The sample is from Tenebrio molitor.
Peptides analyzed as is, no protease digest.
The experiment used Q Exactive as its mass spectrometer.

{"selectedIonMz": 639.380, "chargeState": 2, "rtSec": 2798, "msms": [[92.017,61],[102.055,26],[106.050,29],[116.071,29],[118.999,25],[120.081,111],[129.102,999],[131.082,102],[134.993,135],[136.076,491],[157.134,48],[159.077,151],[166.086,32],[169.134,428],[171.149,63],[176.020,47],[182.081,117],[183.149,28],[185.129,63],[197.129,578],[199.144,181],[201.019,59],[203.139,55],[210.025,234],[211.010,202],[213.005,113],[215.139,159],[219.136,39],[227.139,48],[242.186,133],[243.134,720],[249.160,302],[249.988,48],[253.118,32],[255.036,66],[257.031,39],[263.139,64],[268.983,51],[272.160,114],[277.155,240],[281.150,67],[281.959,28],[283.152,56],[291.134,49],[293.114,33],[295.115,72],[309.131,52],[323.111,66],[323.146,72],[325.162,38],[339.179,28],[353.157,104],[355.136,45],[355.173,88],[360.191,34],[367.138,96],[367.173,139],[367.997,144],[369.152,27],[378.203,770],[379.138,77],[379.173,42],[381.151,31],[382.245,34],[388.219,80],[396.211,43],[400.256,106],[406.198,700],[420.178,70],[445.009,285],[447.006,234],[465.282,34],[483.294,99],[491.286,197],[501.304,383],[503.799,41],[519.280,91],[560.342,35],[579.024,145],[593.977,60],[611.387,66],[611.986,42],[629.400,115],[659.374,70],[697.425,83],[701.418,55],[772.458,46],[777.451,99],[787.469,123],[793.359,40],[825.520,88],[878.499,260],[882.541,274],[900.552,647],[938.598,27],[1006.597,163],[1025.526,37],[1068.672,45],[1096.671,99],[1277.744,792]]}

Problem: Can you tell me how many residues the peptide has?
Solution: The peptide has 12 residues.

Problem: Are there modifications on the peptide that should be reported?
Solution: None to report.

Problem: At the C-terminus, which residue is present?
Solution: The residue is tyrosine (Y).

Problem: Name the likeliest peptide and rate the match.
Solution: SAIKTSAKLPVY [firm]

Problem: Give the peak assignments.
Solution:
a2	131.082
immonium Y	136.076
b2	159.077
y1	182.081
y2-H2O	263.139
b3	272.160
y2	281.150
y3-H2O	360.191
y3	378.203
b4-H2O	382.245
internal-KTSA	388.219
b4	400.256
b5-H2O	483.294
y4	491.286
b5	501.304
y9²⁺	503.799
y10²⁺	560.342
b7	659.374
y7	777.451
b8	787.469
y8	878.499
b9-H2O	882.541
b9	900.552
y9	1006.597
a11	1068.672
b11	1096.671
prec	1277.744

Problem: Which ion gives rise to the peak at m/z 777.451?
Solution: m/z 777.451: y7, the last 7 residues (SAKLPVY), charge 1+.

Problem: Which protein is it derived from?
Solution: ATP synthase subunit gamma (GEV33_011187, A0A8J6HBT0), residues 204 to 215.